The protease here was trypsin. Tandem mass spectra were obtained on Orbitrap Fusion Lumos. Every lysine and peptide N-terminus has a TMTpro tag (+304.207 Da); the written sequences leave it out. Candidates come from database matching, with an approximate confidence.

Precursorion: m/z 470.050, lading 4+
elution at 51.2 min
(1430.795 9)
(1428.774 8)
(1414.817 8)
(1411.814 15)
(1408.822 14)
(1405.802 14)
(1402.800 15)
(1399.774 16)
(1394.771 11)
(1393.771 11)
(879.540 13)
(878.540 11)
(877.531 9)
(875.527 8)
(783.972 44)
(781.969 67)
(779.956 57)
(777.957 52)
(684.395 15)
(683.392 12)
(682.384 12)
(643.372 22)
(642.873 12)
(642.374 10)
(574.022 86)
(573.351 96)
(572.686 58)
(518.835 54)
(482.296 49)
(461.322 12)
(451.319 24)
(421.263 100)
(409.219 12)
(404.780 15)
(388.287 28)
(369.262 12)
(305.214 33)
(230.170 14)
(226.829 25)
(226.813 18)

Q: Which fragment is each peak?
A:
451.319,y1
421.263,y4 2+
369.262,b1 2+
404.780,b2 2+
461.322,b3 2+
518.835,b4 2+
305.214,intact tag

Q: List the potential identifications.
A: KAIDSFRK (confidence 99%)

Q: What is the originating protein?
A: Leucine--tRNA ligase (leuS, Q6MQU3), residues 102 to 109.

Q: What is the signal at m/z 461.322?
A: mz=461.322; ion=b3 2+; description=the first 3 residues (KAI), charge 2+

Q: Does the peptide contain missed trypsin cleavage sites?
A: 2, after K1 and R7.

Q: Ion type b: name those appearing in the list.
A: b1, b2, b3 and b4.